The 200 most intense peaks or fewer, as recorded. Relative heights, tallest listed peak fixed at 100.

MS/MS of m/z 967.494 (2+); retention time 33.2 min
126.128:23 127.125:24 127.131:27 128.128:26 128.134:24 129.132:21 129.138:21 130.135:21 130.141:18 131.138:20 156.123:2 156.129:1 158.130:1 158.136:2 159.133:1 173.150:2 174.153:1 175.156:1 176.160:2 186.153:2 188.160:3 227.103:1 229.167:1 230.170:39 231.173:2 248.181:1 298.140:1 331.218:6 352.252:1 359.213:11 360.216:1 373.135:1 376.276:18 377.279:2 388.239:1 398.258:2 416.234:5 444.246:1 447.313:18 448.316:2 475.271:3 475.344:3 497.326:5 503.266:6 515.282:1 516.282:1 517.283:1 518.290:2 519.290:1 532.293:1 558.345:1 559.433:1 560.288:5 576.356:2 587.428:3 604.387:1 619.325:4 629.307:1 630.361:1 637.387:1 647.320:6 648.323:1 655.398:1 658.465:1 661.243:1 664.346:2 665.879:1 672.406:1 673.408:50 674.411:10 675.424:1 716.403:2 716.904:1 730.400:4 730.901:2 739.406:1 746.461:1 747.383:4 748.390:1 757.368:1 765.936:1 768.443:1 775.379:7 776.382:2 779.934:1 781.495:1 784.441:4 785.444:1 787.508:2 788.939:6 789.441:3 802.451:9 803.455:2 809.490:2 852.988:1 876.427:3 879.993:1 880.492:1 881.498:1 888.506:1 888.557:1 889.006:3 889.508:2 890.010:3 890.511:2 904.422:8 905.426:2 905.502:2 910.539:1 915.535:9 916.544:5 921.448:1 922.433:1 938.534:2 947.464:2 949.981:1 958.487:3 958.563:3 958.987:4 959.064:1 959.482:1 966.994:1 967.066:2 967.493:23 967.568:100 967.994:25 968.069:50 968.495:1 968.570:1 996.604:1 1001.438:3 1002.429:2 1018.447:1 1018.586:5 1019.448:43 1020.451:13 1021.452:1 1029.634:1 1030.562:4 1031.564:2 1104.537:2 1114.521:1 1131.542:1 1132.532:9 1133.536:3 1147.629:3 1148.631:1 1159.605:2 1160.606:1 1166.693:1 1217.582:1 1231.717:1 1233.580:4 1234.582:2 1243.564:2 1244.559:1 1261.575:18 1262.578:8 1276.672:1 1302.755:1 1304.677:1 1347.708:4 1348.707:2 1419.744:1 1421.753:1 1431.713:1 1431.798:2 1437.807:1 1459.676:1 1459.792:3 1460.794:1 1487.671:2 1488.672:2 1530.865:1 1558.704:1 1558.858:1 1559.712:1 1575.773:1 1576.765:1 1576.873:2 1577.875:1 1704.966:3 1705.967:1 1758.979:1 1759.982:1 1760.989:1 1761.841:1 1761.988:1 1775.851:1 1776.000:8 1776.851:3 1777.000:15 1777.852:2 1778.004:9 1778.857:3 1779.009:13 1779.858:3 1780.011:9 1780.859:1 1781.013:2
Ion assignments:
  376.276 y1
  447.313 y2
  576.356 y3
  673.408 y4
  802.451 y5
  915.535 y6
  1030.562 y7
  1159.605 y8
  1431.713 y11
  1575.773 y13
  359.213 b1
  416.234 b2
  503.266 b3
  560.288 b4
  647.320 b5
  775.379 b6
  904.422 b7
  1019.448 b8
  1132.532 b9
  1261.575 b10
  1487.671 b12
  1558.704 b13
  558.345 y3-H2O
  655.398 y4-H2O
  784.441 y5-H2O
  629.307 b5-H2O
  757.368 b6-H2O
  1001.438 b8-H2O
  1002.429 b8-NH3
  1114.521 b9-H2O
  1243.564 b10-H2O
  331.218 a1
  388.239 a2
  475.271 a3
  532.293 a4
  619.325 a5
  747.383 a6
  876.427 a7
  1104.537 a9
  1233.580 a10
  1459.676 a12
  958.487 p-H2O++
  967.493 p++
  227.103 internal EP
  298.140 internal PEA
  373.135 internal QED
  230.170 cleaved tag
  126.128 reporter
  127.125 reporter
  127.131 reporter
  128.128 reporter
  128.134 reporter
  129.132 reporter
  129.138 reporter
  130.135 reporter
  130.141 reporter
  131.138 reporter
  231.173 cleaved tag M+1
  360.216 b1 M+1
  377.279 y1 M+1
  448.316 y2 M+1
  648.323 b5 M+1
  674.411 y4 M+1
  748.390 a6 M+1
  776.382 b6 M+1
  785.444 y5-H2O M+1
  803.455 y5 M+1
  905.426 b7 M+1
  916.544 y6 M+1
  958.987 p-H2O++ M+1
  959.482 p-H2O++ M+2
  967.994 p++ M+1
  968.495 p++ M+2
  1020.451 b8 M+1
  1021.452 b8 M+2
  1031.564 y7 M+1
  1133.536 b9 M+1
  1160.606 y8 M+1
  1234.582 a10 M+1
  1244.559 b10-H2O M+1
  1262.578 b10 M+1
  1488.672 b12 M+1
  1559.712 b13 M+1
  1576.765 y13 M+1
Ranking:
1. [TMT6plex]-EGSGSQEDIEPEAK[TMT6plex] | very strong
Modifications: a TMT 6/10/11-plex tag on the N-terminus and a TMT 6/10/11-plex tag on K14
Elemental formula: C75[13C]8H134N18[15N]2O32
Monoisotopic mass: 1932.9682 Da
Matched intensity: 63%
Bonds covered: 13 of 13
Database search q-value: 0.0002

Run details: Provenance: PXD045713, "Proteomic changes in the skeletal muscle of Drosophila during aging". In terms of species, the sample is from Drosophila melanogaster. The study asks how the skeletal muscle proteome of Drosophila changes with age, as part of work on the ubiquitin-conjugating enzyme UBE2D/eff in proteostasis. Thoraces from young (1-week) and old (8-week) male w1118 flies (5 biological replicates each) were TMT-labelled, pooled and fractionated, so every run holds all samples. Peptides were generated by digestion with trypsin. Spectra were recorded on Orbitrap Fusion using HCD fragmentation.